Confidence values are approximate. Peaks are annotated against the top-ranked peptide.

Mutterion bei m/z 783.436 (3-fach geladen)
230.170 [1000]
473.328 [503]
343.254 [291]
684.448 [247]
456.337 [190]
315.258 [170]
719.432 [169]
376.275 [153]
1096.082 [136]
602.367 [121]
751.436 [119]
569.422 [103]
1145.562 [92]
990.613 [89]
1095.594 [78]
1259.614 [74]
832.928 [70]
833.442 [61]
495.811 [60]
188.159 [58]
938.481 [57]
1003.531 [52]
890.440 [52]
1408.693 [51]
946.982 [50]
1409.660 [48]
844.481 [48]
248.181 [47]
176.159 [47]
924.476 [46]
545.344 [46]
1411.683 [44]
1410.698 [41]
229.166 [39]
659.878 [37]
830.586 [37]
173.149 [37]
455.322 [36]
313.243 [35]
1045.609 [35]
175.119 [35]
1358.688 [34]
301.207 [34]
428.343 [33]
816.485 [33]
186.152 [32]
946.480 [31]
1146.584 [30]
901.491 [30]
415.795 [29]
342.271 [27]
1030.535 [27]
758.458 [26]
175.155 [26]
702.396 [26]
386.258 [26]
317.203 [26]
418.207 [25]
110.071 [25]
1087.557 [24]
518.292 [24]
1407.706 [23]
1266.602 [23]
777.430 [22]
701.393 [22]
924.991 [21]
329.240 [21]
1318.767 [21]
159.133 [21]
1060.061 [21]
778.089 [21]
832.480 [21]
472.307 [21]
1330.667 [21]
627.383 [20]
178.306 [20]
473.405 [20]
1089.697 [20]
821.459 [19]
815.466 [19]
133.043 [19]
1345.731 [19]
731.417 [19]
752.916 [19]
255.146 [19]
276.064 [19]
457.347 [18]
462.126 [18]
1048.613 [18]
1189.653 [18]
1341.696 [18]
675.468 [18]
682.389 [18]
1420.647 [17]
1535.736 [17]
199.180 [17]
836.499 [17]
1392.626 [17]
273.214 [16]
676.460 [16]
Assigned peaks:
133.043: imm C(cam)
230.170: tag ion
276.064: internal-DC[+57.0215]
315.258: a1+
343.254: b1+
376.275: y1+
415.795: y3++
428.343: a2+
456.337: b2+
462.126: internal-DC[+57.0215]GE
473.328: y2+
495.811: y4++
518.292: internal-C[+57.0215]K[+229.1629]
545.344: y5++
569.422: b3+
602.367: y6++
659.878: y7++
684.448: b4+
752.916: y9++
777.430: precursor-H2O+++
816.485: a5+
830.586: y3+
832.928: y10++
844.481: b5+
890.440: y11++
901.491: b6+
938.481: b12++
946.982: y12++
990.613: y4+
1003.531: y13++
1030.535: b7+
1089.697: y5+
1145.562: b8+
1259.614: b9+
1318.767: y7+
1358.688: b10+
Candidate sequences:
1. [+229.1629]-ILLDC[+57.0215]GEDNVC[+57.0215]K[+229.1629]PK[+229.1629] (confidence 99%)
Modifications: a TMT 6/10/11-plex tag on the N-terminus, carbamidomethylation on C5, carbamidomethylation on C11, a TMT 6/10/11-plex tag on K12 and a TMT 6/10/11-plex tag on K14
Calculated monoisotopic mass: 2347.2848 Da
Matched intensity: 65%
Bonds covered: 13 of 13
Residues the ladder does not order: none

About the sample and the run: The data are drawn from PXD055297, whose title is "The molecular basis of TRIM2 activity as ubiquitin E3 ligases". Species listed for the study: Homo sapiens and Mus musculus. The study identifies ubiquitination substrates of the E3 ligase TRIM2 with ubiquitin-specific proximity labelling and TMT proteomics in transfected HEK293-T cells, maps TMEM106B ubiquitination sites and interactors, and profiles the full proteome of wild type versus TRIM2/TRIM3 double knockout mouse stem cell-derived neurons. Sample details: method: TMT isobaric labelling, high pH reversed-phase fractionation, nanoLC-MS/MS DDA; fraction: fraction 3. Protein cleavage by trypsin. Fragmentation mode: HCD.